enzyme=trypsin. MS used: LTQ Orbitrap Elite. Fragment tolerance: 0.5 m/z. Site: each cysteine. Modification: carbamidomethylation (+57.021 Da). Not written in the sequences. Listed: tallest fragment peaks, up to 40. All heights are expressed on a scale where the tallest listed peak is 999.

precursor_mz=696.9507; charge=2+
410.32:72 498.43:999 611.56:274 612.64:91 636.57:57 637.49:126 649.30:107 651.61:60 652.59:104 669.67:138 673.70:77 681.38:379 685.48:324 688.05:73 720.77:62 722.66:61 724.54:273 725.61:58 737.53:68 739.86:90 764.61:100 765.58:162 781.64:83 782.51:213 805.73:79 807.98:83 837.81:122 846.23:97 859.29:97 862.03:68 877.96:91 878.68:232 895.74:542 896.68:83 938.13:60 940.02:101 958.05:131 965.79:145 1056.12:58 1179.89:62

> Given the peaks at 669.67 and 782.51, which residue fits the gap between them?
Gap 112.84: leucine or isoleucine (L/I), residue mass 113.08.

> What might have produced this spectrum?
- NVLTQLLLPLLR | near certain, 99%

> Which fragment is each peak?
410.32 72 b4-H2O
498.43 999 y4
611.56 274 y5
612.64 91 y5 M+1
636.57 57 unassigned
637.49 126 unassigned
649.30 107 unassigned
651.61 60 b6-H2O
652.59 104 b6-NH3
669.67 138 b6
673.70 77 unassigned
681.38 379 unassigned
685.48 324 unassigned
688.05 73 precursor-H2O++
720.77 62 unassigned
722.66 61 unassigned
724.54 273 y6
725.61 58 y6 M+1
737.53 68 unassigned
739.86 90 unassigned
764.61 100 b7-H2O
765.58 162 b7-NH3
781.64 83 unassigned
782.51 213 b7
805.73 79 unassigned
807.98 83 unassigned
837.81 122 y7
846.23 97 unassigned
859.29 97 unassigned
862.03 68 unassigned
877.96 91 unassigned
878.68 232 b8-NH3
895.74 542 b8
896.68 83 b8 M+1
938.13 60 unassigned
940.02 101 unassigned
958.05 131 unassigned
965.79 145 y8
1056.12 58 unassigned
1179.89 62 y10

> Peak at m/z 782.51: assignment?
The peak at m/z 782.51 is assigned to b7, which represents the first 7 residues (NVLTQLL), charge 1+.

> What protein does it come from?
Uncharacterized protein (Tb10.70.1620, Q38B62), residues 1037 to 1048.